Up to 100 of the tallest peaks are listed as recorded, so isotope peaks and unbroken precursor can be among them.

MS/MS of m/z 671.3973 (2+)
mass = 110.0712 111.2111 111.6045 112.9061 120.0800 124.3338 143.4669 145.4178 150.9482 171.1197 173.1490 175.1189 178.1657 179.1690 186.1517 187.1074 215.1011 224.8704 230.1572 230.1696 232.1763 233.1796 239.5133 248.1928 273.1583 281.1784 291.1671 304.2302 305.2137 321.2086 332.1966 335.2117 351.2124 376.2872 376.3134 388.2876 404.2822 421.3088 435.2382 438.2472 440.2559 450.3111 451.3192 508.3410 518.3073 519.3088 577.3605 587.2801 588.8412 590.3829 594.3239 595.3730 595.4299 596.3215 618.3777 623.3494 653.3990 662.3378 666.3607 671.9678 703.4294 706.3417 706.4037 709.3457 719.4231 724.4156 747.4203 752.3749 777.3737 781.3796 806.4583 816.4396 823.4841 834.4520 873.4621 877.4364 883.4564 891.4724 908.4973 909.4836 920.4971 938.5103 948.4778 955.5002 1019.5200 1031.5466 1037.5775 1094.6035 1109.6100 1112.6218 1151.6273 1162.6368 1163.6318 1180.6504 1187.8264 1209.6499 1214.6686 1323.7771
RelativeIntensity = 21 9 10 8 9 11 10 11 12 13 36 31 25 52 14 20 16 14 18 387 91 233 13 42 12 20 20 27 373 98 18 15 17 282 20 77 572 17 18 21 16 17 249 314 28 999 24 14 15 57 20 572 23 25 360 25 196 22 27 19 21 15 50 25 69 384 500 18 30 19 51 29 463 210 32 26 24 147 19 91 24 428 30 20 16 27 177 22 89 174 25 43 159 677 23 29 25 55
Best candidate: [+304.2071]-VDVESGK[+304.2071] 99%
Chemical formula: C46[13C]14H102N10[15N]4O19
Intensity explained: 62%
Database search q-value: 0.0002
Protein match: Phosphatidylinositol 3,4,5-trisphosphate 5-phosphatase 1 (Inpp5d, Q9ES52)
Organism: Mus musculus
Precursor neutral mass: 1340.780 Da
Residues the ladder does not order: none
Interpreted peaks: 187.1074 = internal-DV-CO, 215.1011 = internal-DV, 305.2137 = whole tag, 376.2872 = a1, 404.2822 = b1, 451.3192 = y1, 508.3410 = y2, 519.3088 = b2, 577.3605 = y3-H2O, 590.3829 = a3, 595.3730 = y3, 618.3777 = b3, 706.4037 = y4-H2O, 719.4231 = a4, 724.4156 = y4, 747.4203 = b4, 806.4583 = y5-NH3, 816.4396 = b5-H2O, 823.4841 = y5, 834.4520 = b5, 873.4621 = b6-H2O, 891.4724 = b6, 920.4971 = y6-H2O, 938.5103 = y6

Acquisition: The biological source of the sample is Mus musculus. Tissue pulverised in liquid nitrogen; whole-tissue lysate in Laemmli buffer or low-soluble fraction after SDS/water washes; S-Trap trypsin digestion, TMT16plex labelling, high-pH RP fractionation; nano-LC C18 on Orbitrap Fusion Lumos, positive DDA. Conditions of this sample: strain: C57BL/6J; genotype: wild type; mixed in run: ages 6, 15, 24 and 30 months. enzyme=trypsin. For these measurements the instrument was Orbitrap Fusion Lumos.